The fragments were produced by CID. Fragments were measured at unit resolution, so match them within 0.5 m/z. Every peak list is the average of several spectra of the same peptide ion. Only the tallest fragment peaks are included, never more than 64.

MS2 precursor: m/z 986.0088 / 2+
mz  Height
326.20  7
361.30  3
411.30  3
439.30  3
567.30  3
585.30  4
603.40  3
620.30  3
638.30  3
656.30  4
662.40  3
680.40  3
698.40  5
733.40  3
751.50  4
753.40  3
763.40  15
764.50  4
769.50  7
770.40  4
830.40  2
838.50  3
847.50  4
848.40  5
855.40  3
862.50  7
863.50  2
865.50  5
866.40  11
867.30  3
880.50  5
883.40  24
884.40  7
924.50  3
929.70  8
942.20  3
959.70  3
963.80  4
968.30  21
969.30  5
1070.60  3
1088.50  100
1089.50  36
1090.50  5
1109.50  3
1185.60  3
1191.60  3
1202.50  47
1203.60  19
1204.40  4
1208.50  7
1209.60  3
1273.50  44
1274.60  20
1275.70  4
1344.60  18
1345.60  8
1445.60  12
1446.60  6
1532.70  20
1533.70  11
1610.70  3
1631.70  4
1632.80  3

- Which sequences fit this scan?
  {"IPEVSTAANPEVC(+57.02)LETLK": "very high, 99%"}

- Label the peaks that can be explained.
  361.30 y3, 411.30 a4, 439.30 b4, 585.30 y5-18, 603.40 y5, 680.40 b7-18, 698.40 b7, 751.50 b8-18, 763.40 y6, 764.50 y6 isotope, 769.50 b8, 855.40 a9, 862.50 y7, 863.50 y7 isotope, 865.50 b9-18, 866.40 b9-17, 867.30 b9-17 isotope, 883.40 b9, 884.40 b9 isotope, 1070.60 y9-18, 1088.50 y9, 1089.50 y9 isotope, 1109.50 b11, 1185.60 y10-17, 1191.60 b12-17, 1202.50 y10, 1203.60 y10 isotope, 1208.50 b12, 1209.60 b12 isotope, 1273.50 y11, 1274.60 y11 isotope, 1344.60 y12, 1345.60 y12 isotope, 1445.60 y13, 1446.60 y13 isotope, 1532.70 y14, 1533.70 y14 isotope, 1610.70 b15, 1631.70 y15, 1632.80 y15 isotope

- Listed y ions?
  y3, y5, y6, y7, y9, y10, y11, y12, y13, y14 and y15.

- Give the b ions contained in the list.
  b4, b7, b8, b9, b11, b12 and b15.